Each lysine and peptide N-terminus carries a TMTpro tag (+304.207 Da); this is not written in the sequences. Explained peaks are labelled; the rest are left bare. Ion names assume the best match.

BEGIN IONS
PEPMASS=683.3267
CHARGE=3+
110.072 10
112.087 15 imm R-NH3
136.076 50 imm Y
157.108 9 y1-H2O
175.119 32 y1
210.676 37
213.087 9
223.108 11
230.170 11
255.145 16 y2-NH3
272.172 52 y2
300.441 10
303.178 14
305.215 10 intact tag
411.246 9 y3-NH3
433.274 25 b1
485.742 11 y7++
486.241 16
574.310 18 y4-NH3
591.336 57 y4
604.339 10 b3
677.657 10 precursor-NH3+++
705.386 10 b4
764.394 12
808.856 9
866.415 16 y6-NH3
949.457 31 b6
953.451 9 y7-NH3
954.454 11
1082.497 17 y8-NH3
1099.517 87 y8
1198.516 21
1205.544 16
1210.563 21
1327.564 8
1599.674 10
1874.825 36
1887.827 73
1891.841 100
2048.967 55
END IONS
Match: QNGTEDESYEYRPR, firm, 99%
Precursor error: +0.7 ppm | Intensity explained: 50% | Cleavages seen: 8 of 13 | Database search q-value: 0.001 | Measured neutral mass: 2046.958 Da

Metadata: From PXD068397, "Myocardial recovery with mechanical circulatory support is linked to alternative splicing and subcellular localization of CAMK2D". The sample derives from Homo sapiens. Digestion enzyme: trypsin. MS used: Q Exactive HF-X. Peaks come from MaxQuant's processed lists, in which most multiply charged fragments are given as 1+.